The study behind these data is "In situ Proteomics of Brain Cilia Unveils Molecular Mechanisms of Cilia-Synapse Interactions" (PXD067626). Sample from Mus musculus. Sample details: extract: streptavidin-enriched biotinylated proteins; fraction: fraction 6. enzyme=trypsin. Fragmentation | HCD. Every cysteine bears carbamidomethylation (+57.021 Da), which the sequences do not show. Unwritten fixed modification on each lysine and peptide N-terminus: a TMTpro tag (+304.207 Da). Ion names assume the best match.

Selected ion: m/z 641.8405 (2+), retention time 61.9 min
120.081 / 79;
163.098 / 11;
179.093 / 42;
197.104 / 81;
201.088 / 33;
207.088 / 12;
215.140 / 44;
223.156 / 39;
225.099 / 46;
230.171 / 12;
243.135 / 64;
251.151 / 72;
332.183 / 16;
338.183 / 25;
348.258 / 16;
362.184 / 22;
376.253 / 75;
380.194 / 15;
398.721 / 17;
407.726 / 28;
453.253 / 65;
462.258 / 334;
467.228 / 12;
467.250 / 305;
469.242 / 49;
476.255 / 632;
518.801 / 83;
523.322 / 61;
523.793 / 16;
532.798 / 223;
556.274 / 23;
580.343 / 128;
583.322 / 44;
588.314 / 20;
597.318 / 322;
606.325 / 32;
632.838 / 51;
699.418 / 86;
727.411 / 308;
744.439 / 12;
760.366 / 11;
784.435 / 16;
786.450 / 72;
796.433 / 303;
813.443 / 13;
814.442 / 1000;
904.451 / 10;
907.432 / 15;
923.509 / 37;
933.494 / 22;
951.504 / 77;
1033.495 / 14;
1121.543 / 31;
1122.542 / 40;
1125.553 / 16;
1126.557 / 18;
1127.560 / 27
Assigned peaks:
y3: 332.183
y4: 469.242
y5: 556.274
y7: 760.366
y8: 907.432
b1: 376.253
b2: 523.322
b3: 580.343
b4: 727.411
b5: 814.442
b6: 951.504
b6^2+: 476.255
b7^2+: 532.798
b8^2+: 597.318
y2-H2O: 201.088
b5-H2O: 796.433
b6-H2O: 933.494
b6-H2O^2+: 467.250
b7-H2O^2+: 523.793
b8-H2O^2+: 588.314
a1: 348.258
a4: 699.418
a5: 786.450
a6: 923.509
precursor-H2O^2+: 632.838
internal SH-CO: 197.104
internal SH-H2O: 207.088
internal LE-CO: 215.140
internal HL-CO: 223.156
internal SH: 225.099
internal LE: 243.135
internal HL: 251.151
internal SHL: 338.183
internal HLE-H2O: 362.184
internal HLE: 380.194
internal SHLE: 467.228
imm(F): 120.081
Candidates, best first:
1) AFGFSHLEA	firm, 99%
Modified residues: only the fixed ones
Chemical formula: C54[13C]7H88N12[15N]2O16
Monoisotopic mass: 1281.6678 Da
Bonds covered: 8 of 8
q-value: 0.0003
Source protein: Ubiquitin thioesterase OTUB1 (Otub1, Q7TQI3)
Protein positions: 95-103
Organism: Mus musculus
Observed mass: 1281.666 Da
Termini: one end was not made by the enzyme
Residues whose order the peaks leave open: none